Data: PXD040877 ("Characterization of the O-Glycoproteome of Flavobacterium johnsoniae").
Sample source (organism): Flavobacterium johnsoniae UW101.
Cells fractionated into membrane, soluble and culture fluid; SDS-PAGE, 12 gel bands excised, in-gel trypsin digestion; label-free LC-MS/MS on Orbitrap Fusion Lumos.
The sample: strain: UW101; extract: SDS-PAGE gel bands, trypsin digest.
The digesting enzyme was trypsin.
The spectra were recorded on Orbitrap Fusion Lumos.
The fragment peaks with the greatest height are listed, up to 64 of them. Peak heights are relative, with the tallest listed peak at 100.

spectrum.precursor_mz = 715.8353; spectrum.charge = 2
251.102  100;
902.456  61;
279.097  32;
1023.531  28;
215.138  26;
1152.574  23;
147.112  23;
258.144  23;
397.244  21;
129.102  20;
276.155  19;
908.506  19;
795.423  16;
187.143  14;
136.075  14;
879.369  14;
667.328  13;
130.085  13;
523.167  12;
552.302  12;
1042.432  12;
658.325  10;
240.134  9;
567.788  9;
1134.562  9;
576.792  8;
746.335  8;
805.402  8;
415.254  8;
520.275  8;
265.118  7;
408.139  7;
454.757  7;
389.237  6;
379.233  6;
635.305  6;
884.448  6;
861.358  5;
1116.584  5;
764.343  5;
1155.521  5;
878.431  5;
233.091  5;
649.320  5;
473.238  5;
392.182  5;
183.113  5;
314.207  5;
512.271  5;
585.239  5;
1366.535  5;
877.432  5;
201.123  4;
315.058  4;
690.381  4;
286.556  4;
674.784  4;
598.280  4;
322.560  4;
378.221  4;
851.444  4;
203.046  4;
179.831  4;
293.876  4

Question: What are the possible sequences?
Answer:
* DYEDLKDYIEK (near certain, 99%)

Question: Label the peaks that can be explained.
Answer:
| m/z | ion |
|---|---|
| 129.10 | y1-H2O |
| 130.09 | y1-NH3 |
| 136.08 | Imm-Y |
| 147.11 | y1 |
| 251.10 | a2 |
| 258.14 | y2-H2O |
| 276.16 | y2 |
| 279.10 | b2 |
| 389.24 | y3 |
| 392.18 | int. DYI |
| 408.14 | b3 |
| 454.76 | y7²⁺ |
| 512.27 | y8²⁺ |
| 520.28 | int. LKDY |
| 523.17 | b4 |
| 552.30 | y4 |
| 567.79 | y9-H2O²⁺ |
| 576.79 | y9²⁺ |
| 649.32 | y5-H2O |
| 658.33 | y10²⁺ |
| 667.33 | y5 |
| 746.34 | b6-H2O |
| 764.34 | b6 |
| 795.42 | y6 |
| 861.36 | b7-H2O |
| 879.37 | b7 |
| 908.51 | y7 |
| 1023.53 | y8 |
| 1042.43 | b8 |
| 1134.56 | y9-H2O |
| 1152.57 | y9 |
| 1155.52 | b9 |